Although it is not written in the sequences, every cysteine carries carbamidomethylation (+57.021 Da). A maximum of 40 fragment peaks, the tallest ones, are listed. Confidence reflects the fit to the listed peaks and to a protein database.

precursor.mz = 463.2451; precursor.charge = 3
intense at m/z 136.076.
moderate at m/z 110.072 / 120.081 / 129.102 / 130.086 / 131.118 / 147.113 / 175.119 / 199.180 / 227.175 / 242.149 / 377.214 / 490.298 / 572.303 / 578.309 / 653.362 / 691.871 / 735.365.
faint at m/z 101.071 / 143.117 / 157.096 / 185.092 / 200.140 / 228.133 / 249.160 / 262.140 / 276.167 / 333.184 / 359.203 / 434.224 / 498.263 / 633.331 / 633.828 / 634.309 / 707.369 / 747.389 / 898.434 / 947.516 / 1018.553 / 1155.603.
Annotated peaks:
* 175.12 = y1
* 276.17 = y2
* 377.21 = y3
* 490.30 = y4
* 653.36 = y5
* 572.30 = b6
* 735.37 = b7
* 898.43 = b8
* 359.20 = y3-H2O
* 707.37 = a7
* 136.08 = imm(Y)
What it could be:
* KLDTGGYYITTR, probability 99%
Modified residues: none; Theoretical neutral mass: 1386.7143 Da; Explained intensity: 43%; Cleavages seen: 6 of 11; Neutral mass: 1386.713 Da; Residues whose order the peaks leave open: K1-G6

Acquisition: The sample is from Mus musculus. Conditions of this sample: genotype: wild type; material: lung; extract: integral membrane fraction (carbonate-extracted); time: adult. Digestion: trypsin.